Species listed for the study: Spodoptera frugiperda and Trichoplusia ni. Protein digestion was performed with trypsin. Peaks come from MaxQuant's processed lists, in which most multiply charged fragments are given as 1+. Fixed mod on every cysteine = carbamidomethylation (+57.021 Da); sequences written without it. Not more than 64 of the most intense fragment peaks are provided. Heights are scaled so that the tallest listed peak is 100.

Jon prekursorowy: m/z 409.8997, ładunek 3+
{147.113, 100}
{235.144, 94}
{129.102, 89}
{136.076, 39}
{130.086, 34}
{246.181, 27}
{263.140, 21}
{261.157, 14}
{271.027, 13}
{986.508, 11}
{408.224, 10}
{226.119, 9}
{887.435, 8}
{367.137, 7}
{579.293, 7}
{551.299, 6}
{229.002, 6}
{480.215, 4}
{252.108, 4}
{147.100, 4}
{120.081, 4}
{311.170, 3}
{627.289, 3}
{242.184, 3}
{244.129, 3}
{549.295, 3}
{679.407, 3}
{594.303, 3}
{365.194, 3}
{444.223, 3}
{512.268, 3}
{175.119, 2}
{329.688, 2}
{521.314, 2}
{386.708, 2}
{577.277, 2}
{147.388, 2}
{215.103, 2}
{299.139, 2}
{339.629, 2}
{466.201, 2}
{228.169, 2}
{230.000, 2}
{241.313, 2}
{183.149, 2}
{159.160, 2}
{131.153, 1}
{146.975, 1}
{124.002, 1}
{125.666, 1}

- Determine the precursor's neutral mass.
  Evaluating 3 × (m/z − 1.00728) gives 1226.677 Da.

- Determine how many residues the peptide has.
  A total of 10 residues.

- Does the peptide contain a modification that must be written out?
  No, nothing to report.

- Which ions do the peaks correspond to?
  120.081: immonium F, 129.102: y1-H2O, 130.086: y1-NH3, 147.113: y1, 242.184: b2, 244.129: y2-NH3, 261.157: y2, 329.688: y5^2+, 365.194: int NHL, 367.137: int DNH, 386.708: y6^2+, 408.224: y3, 444.223: y7^2+, 521.314: y4, 549.295: y9-NH3^2+, 887.435: y7, 986.508: y8

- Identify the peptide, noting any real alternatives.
  LKVDNHLFNK
P(correct): 0.99

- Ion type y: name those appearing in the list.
  y1, y2, y3, y4, y5, y6, y7 and y8.

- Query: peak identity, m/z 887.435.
  The peak at m/z 887.435 is the ion y7, which here means the last 7 residues (DNHLFNK), charge 1+.